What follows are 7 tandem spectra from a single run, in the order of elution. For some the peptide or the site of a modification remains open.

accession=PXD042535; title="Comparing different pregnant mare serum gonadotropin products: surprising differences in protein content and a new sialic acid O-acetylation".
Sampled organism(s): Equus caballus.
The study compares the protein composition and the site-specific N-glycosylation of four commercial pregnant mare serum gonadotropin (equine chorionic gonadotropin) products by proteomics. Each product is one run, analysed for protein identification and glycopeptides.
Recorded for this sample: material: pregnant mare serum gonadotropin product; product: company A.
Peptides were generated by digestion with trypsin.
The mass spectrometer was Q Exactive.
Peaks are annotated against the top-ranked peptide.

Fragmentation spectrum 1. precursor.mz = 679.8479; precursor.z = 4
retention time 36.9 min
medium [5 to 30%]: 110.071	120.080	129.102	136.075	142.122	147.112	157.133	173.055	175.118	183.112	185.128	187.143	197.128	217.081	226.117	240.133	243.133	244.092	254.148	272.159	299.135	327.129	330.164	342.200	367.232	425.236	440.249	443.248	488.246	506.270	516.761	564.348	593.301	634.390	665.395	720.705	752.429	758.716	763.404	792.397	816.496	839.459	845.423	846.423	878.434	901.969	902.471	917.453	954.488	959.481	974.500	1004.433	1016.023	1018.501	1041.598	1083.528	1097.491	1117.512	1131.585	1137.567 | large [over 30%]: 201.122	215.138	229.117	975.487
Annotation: 110.071 is immonium H; 136.075 is immonium Y; 175.118 is y1; 201.122 is a2; 229.117 is b2; 244.092 is int. N(deam)GA; 330.164 is int. DLT; 342.200 is b3; 425.236 is b4-H2O; 443.248 is b4; 564.348 is y4; 665.395 is y5; 752.429 is y6; 758.716 is y20(3+); 792.397 is y21(3+); 839.459 is y7; 845.423 is y14(2+); 901.969 is y15(2+); 902.471 is y15(2+) M+1; 954.488 is y8; 959.481 is y16(2+); 1016.023 is y17(2+); 1083.528 is y9; 1137.567 is y20(2+)
Best candidate: LDLTN(deam)GALDIHNVQKEDSSTYLLR
Conf.: 90%
Other possibilities: none in contention
PTMs: deamidation on N5

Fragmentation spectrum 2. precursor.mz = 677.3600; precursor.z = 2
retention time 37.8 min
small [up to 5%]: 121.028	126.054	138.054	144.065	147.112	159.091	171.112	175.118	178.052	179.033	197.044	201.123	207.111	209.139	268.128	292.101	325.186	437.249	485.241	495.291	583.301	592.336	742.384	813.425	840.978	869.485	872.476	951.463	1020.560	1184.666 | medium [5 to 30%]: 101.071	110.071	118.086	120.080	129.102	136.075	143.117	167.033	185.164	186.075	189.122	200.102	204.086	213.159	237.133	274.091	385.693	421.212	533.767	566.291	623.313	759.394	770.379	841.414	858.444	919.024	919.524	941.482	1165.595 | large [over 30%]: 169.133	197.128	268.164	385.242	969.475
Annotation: 101.071 is immonium Q; 110.071 is immonium H; 118.086 is y1; 120.080 is immonium F; 169.133 is int. PV-CO; 171.112 is y2-H2O; 189.122 is y2; 197.128 is int. PV; 200.102 is int. AQ; 201.123 is int. SL; 209.139 is a2; 237.133 is b2; 268.164 is int. PVA; 325.186 is int. QPV; 385.242 is y4; 385.693 is b7(2+); 421.212 is b8(2+); 437.249 is b4; 485.241 is b9(2+); 533.767 is b10(2+); 566.291 is b5; 583.301 is b11(2+); 623.313 is b6; 742.384 is a7; 770.379 is b7; 813.425 is a8; 841.414 is b8; 941.482 is a9; 951.463 is b9-H2O; 969.475 is b9; 1165.595 is b11
Best candidate: HVSLEGFAQPVAV
Conf.: 99%
Other possibilities: none in contention
PTMs: none

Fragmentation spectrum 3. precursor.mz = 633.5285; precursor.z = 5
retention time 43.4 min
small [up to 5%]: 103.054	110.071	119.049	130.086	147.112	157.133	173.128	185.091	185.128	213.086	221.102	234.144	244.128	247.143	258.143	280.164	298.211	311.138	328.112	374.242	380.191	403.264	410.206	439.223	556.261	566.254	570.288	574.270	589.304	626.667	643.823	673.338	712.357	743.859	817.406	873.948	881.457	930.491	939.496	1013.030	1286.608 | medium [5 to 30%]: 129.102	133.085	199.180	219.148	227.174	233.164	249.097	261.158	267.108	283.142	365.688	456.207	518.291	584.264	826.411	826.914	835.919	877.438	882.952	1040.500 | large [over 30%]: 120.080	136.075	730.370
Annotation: 110.071 is immonium H; 120.080 is immonium F; 129.102 is y1-H2O; 130.086 is y1-NH3; 136.075 is immonium Y; 147.112 is y1; 185.091 is int. PS; 199.180 is int. II-CO; 213.086 is int. DP; 219.148 is int. FV-CO; 227.174 is int. II; 233.164 is int. LF-CO; 244.128 is y6(3+); 247.143 is int. FV; 249.097 is b2-H2O; 258.143 is y2-NH3; 261.158 is int. LF; 267.108 is b2; 283.142 is int. YF-CO; 311.138 is int. YF; 328.112 is int. PDD; 365.688 is y6(2+); 374.242 is int. ILF; 380.191 is b3; 403.264 is y3; 410.206 is int. FVY; 439.223 is y7(2+); 456.207 is int. PDDK; 518.291 is y4; 570.288 is y9(2+); 574.270 is b5; 584.264 is int. PDDKQ; 626.667 is b16(3+); 643.823 is y10(2+); 673.338 is b6; 712.357 is y6-H2O; 730.370 is y6; 817.406 is b14-H2O(2+); 826.411 is b14(2+); 826.914 is b14(2+) M+1; 873.948 is b15-H2O(2+); 877.438 is y7; 882.952 is b15(2+); 930.491 is b16-H2O(2+); 939.496 is b16(2+); 1013.030 is b17(2+); 1040.500 is y8
Best candidate: EHIGHVW(kyn)FTKDPSIILFVYFPDDKQK
Conf.: 50%
Other possibilities: none in contention

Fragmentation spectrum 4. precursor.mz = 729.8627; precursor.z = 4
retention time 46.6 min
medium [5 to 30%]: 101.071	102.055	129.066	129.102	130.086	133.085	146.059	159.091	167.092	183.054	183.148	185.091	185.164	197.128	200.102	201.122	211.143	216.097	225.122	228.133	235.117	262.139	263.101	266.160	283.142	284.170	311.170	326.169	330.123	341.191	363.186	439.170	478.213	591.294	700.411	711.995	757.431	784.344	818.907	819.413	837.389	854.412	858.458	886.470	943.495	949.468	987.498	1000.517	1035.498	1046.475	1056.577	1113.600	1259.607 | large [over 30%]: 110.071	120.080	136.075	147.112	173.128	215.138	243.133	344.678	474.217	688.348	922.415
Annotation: 101.071 is immonium Q; 102.055 is immonium E; 110.071 is immonium H; 120.080 is immonium F; 129.102 is y1-H2O; 130.086 is y1-NH3; 147.112 is y1; 173.128 is a2; 201.122 is b2; 228.133 is int. VAG; 311.170 is b3-H2O; 341.191 is y2; 700.411 is y5; 757.431 is y6; 886.470 is y7; 1000.517 is y8; 1113.600 is y9
Best candidate: ISQAC(cam)ELHVAGFDFEVLNEGFLVH(cam)K
Conf.: 25%
Other possibilities: none in contention

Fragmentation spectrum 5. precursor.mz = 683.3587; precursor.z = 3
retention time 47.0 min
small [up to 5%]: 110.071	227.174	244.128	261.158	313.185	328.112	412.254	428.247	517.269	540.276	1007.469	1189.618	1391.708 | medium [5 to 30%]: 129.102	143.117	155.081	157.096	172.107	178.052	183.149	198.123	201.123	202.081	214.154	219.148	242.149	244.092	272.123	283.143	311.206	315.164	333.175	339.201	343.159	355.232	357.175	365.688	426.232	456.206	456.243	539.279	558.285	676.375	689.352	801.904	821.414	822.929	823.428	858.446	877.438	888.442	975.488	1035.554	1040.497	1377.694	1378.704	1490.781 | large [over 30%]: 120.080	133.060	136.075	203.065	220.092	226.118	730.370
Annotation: 110.071 is immonium H; 129.102 is a2; 133.060 is y1; 155.081 is int. PG; 157.096 is b2; 201.123 is int. LS; 202.081 is y2-H2O; 203.065 is y2-NH3; 220.092 is y2; 226.118 is int. PGA; 242.149 is int. GAL; 244.092 is int. GDA; 244.128 is a3; 272.123 is b3; 315.164 is y3-H2O; 333.175 is y3; 339.201 is int. LPGA; 343.159 is b4; 357.175 is int. GDAL; 426.232 is int. PGALS; 428.247 is a5; 456.243 is b5; 539.279 is b6-H2O; 540.276 is y6-H2O; 558.285 is y6; 689.352 is b14(2+); 822.929 is b17(2+); 823.428 is b17(2+) M+1; 858.446 is b18(2+); 1377.694 is b14; 1378.704 is b14 M+1; 1490.781 is b15
Best candidate: VGDALTLAVGHLDDLPGALSN
Conf.: 99%
Other possibilities: none in contention
PTMs: none

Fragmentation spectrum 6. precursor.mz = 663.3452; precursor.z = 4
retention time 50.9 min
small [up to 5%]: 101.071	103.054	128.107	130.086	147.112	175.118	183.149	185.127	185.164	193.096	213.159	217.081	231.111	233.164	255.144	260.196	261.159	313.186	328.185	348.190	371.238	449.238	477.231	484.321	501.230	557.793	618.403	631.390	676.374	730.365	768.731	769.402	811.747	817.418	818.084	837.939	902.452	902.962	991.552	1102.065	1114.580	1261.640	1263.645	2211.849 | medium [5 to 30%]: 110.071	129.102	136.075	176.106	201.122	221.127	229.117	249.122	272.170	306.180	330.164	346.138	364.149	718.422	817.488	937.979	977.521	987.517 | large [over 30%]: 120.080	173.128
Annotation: 110.071 is immonium H; 120.080 is immonium F; 173.128 is a2; 175.118 is y1; 185.164 is int. LV-CO; 201.122 is b2; 213.159 is int. LV; 217.081 is int. TD; 221.127 is int. FT-CO; 229.117 is int. DL; 231.111 is int. FT-H2O; 233.164 is int. LF-CO; 249.122 is int. FT; 255.144 is y2-NH3; 261.159 is int. LF; 272.170 is y2; 328.185 is int. DLV; 330.164 is int. TDL; 346.138 is int. FTD-H2O; 348.190 is b3; 364.149 is int. FTD; 371.238 is y3; 449.238 is b4; 477.231 is int. LFTD; 484.321 is y4; 501.230 is int. AEK(cam)D; 557.793 is y9(2+); 631.390 is y5; 718.422 is y6; 817.418 is y20(3+); 817.488 is y7; 837.939 is y13(2+); 902.452 is y14(2+); 937.979 is y15(2+); 977.521 is y8; 987.517 is y16(2+); 1114.580 is y9; 1261.640 is y10
Best candidate: SLFTDLVAEK(cam)DLFHC(cam)VSFIVPR
Conf.: 50%
Other possibilities: SLFTDLVAEKD(cam)LFHC(cam)VSFIVPR - 20%
The peaks do not settle the modification site.

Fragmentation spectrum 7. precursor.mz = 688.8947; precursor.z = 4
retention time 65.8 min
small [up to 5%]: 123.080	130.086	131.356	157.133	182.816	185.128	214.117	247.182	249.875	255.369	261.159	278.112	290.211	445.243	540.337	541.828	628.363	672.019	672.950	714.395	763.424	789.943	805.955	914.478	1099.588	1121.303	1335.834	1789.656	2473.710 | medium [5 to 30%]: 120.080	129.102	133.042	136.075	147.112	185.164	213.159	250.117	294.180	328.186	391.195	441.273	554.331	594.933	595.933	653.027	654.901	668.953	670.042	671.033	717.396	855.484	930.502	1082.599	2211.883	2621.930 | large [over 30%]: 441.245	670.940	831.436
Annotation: 120.080 is immonium F; 129.102 is y1-H2O; 130.086 is y1-NH3; 136.075 is immonium Y; 147.112 is y1; 157.133 is int. LA-CO; 185.128 is int. LA; 185.164 is a2; 213.159 is b2; 214.117 is int. VN; 250.117 is int. NY-CO; 261.159 is int. IF; 278.112 is int. NY; 294.180 is y2; 328.186 is b3; 391.195 is int. NYI; 441.245 is y3; 441.273 is b4; 540.337 is b5; 554.331 is y4; 717.396 is y5; 763.424 is b13(2+); 831.436 is y6; 855.484 is b15(2+); 930.502 is y7; 1082.599 is b9
Best candidate: IVDLVK(cam)DLEKDTVLALVNYIFFK
Conf.: 35%
Other possibilities: IVDLVKD(cam)LEKDTVLALVNYIFFK - 15%; IVDLVKDLE(cam)KDTVLALVNYIFFK - 15%
The peaks do not settle the modification site.